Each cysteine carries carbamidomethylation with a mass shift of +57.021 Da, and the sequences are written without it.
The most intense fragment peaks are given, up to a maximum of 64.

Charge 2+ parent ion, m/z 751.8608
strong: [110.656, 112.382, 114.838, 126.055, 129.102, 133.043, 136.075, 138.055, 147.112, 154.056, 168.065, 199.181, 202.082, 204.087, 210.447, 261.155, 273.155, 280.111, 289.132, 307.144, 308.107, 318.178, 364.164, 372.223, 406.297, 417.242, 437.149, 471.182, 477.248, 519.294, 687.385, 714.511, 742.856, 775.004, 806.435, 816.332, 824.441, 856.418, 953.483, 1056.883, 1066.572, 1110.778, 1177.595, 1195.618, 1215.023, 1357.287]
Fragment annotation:
  129.102 y1-H2O
  133.043 a1
  147.112 y1
  280.111 a2
  289.132 y2-H2O
  307.144 y2
  308.107 b2
  364.164 y3
  437.149 b3
  477.248 y4
  687.385 y6
  742.856 precursor-H2O^2
  816.332 b6
  824.441 y7
  953.483 y8
  1066.572 y9
  1177.595 y10-H2O
  1195.618 y10
Possible sequences: {"CFELEHPIIGCK": "high"}
Calculated mass: 1501.7058 Da
Error: +0.9 ppm
Share of listed intensity explained: 53%
Bonds covered: 9 of 11
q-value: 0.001
Taxon: Apis mellifera
Residues the ladder does not order: C1-F2, P7-I8

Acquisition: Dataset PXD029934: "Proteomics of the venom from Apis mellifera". This sample is of Apis mellifera origin. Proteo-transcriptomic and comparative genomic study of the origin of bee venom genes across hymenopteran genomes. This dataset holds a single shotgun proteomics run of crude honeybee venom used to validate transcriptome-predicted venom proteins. The sample: material: crude venom. The digest was prepared with trypsin. Acquisition was done on Q Exactive HF-X.